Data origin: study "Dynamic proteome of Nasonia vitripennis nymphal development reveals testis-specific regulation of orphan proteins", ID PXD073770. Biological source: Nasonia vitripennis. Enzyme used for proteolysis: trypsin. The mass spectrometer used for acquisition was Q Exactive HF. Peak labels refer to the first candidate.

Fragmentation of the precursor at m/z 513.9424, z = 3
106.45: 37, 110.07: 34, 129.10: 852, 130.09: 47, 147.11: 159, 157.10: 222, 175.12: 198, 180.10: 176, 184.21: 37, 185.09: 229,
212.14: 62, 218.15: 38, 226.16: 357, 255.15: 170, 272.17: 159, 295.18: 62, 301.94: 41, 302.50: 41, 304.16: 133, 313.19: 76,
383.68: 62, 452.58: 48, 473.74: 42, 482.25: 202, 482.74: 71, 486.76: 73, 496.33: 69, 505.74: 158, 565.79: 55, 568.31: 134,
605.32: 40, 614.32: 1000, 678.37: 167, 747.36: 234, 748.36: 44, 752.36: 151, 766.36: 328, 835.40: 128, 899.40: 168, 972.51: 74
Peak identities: 157.10: b3²⁺; 175.12: y1; 185.09: b2; 226.16: int(PK); 295.18: b3-H2O; 304.16: y2; 313.19: b3; 486.76: y8²⁺; 565.79: y10²⁺; 568.31: b6; 605.32: y11-H2O²⁺; 614.32: y11²⁺; 678.37: y12²⁺; 747.36: y6; 972.51: y8
Possible identities: {"SPKPSAPKGEKEER": "99%"}
Formula: C65H110N20O23
Calculated mass: 1538.8053 Da
Precursor mass error: +0.1 ppm
Explained intensity: 48%
Bonds covered: 7 of 13
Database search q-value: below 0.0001